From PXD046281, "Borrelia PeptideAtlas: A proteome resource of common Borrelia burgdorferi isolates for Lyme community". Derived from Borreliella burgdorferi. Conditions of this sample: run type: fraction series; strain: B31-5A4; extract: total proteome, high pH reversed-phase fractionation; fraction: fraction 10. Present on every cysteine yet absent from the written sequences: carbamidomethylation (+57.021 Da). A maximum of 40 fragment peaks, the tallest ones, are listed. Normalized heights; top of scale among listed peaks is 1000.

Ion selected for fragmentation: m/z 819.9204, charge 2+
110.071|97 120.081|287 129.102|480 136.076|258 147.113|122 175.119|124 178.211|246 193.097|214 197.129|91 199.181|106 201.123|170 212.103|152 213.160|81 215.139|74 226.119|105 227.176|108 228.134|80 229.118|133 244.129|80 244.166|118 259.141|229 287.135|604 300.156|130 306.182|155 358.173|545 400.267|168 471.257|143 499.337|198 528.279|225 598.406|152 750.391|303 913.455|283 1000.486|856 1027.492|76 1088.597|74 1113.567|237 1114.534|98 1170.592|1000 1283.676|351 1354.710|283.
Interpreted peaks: nothing assigned
Plausible peptides: none found